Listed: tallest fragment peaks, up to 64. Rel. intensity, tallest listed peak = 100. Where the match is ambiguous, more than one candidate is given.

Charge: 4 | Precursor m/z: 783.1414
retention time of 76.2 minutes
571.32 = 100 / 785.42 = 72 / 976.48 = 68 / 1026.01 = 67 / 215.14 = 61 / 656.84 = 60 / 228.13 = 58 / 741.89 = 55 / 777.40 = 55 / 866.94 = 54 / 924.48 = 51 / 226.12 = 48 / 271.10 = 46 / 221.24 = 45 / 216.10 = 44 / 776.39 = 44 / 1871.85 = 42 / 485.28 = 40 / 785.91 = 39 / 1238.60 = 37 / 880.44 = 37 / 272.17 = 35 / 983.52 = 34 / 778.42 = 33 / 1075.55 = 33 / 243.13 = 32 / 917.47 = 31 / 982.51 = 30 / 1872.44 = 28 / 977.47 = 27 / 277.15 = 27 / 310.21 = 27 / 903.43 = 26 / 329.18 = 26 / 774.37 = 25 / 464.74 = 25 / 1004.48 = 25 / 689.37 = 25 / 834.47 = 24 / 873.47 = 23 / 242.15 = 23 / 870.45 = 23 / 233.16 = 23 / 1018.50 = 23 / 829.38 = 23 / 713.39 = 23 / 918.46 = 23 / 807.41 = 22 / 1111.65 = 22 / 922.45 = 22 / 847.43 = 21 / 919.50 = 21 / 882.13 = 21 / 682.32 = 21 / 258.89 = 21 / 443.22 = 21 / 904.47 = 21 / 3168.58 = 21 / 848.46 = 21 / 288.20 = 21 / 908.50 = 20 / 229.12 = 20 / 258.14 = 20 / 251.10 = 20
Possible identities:
  NTLNPVWNEDLTYSGITDDDITHKVLR (probable)
PTMs: none | Molecular formula: C137H213N37O47 | Calculated monoisotopic mass: 3128.5415 Da | Species: Homo sapiens | Precursor neutral mass: 3128.536 Da | Residues whose order the peaks leave open: N1-T2, P5-L11, T17-V25, L26-R27
Assigned peaks:
| m/z | ion |
|---|---|
| 785.42 | y14^2 |
| 656.84 | y11^2 |
| 741.89 | y13^2 |
| 866.94 | y15^2 |
| 216.10 | b2 |
| 917.47 | y16^2 |
| 329.18 | b3 |
| 713.39 | y12^2 |
| 807.41 | b7-H2O |
| 922.45 | b8-NH3 |
| 443.22 | b4 |
| 288.20 | y2 |
| 258.14 | int(SGI) |

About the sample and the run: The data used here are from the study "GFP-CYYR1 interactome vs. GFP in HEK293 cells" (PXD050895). Organism: Homo sapiens. The sample: strain: HEK293; material: cell lysate; extract: GFP-Trap affinity pull-down. Digestion of the proteins employed trypsin. Mass spectrometer: Q Exactive HF-X. Fragmentation method: HCD.